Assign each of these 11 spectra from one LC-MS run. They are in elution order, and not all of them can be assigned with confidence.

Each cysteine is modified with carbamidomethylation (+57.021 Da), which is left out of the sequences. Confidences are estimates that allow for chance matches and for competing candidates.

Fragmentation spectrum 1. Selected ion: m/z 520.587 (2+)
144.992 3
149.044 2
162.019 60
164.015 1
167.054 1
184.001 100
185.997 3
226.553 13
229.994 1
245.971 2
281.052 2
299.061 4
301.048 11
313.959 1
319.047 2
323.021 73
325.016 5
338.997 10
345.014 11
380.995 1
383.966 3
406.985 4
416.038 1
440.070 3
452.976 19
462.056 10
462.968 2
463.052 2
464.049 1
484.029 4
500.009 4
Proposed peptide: no reliable match

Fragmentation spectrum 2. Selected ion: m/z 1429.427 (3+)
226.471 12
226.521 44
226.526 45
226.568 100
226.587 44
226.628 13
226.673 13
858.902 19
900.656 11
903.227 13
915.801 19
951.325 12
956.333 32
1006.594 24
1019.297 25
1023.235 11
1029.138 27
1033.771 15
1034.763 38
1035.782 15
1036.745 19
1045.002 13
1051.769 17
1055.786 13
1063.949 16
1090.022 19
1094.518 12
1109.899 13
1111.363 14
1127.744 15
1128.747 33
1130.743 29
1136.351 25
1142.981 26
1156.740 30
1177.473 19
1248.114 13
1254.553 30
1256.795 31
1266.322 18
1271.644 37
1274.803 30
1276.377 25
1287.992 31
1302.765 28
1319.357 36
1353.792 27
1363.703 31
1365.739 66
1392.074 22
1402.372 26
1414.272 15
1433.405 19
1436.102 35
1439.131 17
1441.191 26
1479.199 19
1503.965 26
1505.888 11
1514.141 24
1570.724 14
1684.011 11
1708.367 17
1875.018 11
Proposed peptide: none found

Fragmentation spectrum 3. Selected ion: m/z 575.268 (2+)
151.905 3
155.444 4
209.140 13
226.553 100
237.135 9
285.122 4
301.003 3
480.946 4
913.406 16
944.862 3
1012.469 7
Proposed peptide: HVTDYSNASR
Est. probability: 60%
Could also be: none of these, probability 40%
Fragment annotation: {"y8+": 913.406, "a2+": 209.140, "b2+": 237.135, "y9+": 1012.469}

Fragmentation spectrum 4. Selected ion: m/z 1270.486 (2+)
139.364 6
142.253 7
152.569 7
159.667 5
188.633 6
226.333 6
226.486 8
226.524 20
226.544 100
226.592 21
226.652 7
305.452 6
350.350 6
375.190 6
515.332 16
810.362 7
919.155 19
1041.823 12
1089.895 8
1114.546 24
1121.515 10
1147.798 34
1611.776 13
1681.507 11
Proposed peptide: no peptide assigned

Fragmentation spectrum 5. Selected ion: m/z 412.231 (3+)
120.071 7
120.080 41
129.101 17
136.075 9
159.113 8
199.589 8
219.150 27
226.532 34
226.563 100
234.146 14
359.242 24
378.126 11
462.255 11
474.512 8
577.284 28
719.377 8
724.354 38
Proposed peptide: no confident match

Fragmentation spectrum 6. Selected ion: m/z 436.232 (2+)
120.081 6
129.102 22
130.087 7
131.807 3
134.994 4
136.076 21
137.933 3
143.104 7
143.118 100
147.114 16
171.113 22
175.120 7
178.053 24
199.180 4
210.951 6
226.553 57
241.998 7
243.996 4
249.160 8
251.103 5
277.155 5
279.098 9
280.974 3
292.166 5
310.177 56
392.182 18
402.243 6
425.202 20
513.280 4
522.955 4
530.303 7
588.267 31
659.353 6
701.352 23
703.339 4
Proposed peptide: GLIYDYK
Est. probability: 90%
Could also be: none close
Fragment annotation: {"a2+": 143.118, "y2+": 310.177, "y4+": 588.267, "y5+": 701.352, "y1-H2O+": 129.102, "b2+": 171.113, "immonium Y": 136.076, "y3+": 425.202, "internal-IYD": 392.182, "y1+": 147.114, "internal-YD": 279.098, "internal-IY-CO": 249.160, "y1-NH3+": 130.087, "internal-IY": 277.155, "internal-YD-CO": 251.103, "y2-H2O+": 292.166}

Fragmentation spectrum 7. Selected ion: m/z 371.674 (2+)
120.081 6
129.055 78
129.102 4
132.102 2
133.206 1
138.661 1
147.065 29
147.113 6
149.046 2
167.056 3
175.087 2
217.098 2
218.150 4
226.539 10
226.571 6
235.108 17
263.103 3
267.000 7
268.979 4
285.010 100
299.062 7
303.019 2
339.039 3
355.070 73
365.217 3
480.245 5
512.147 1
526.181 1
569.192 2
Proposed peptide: no confident match

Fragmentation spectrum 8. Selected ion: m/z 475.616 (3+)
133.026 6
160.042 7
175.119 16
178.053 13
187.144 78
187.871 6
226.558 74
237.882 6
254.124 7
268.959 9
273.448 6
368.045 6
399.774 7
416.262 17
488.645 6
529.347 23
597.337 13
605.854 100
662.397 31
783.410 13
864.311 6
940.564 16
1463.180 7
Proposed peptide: no reliable match

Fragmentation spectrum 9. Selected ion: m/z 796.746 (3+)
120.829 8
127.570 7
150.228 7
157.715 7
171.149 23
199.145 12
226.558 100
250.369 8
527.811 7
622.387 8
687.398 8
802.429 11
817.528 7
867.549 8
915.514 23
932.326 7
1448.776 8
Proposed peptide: VVFTTYSETSTGTVIDLENIAK
Est. probability: 60%
Could also be: none of these, probability 40%
Fragment annotation: {"a2+": 171.149, "y8+": 915.514, "b2+": 199.145, "y7+": 802.429, "y6+": 687.398}

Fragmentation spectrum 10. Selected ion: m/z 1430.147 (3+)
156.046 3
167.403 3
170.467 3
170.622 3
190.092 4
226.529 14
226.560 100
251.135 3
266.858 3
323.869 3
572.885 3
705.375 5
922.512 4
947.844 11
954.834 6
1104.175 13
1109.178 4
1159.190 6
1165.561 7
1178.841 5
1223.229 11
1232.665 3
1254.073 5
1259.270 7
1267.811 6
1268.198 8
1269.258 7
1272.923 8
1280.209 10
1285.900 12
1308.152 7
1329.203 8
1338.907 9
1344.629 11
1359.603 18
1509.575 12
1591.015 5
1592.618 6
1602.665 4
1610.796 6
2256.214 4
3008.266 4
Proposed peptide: unassigned

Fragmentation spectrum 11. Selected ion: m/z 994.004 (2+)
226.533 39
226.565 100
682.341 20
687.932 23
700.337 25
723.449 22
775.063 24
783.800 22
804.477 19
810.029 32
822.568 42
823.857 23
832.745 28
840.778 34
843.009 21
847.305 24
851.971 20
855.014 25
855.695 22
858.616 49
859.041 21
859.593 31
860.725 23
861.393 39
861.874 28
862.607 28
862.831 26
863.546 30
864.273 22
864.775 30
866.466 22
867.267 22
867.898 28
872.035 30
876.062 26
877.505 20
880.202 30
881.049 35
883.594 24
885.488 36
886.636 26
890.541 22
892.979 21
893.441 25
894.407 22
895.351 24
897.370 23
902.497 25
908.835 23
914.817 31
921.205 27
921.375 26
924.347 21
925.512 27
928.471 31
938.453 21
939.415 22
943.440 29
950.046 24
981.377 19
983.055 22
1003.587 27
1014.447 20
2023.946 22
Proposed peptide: unidentified

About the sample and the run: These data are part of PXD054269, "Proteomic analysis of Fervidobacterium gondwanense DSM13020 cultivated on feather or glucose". Species: Fervidobacterium gondwanense DSM 13020. Conditions of this sample: strain: DSM 13020; genome: CP126501. Proteins were digested with trypsin. Note that the instrument was Orbitrap Exploris 480.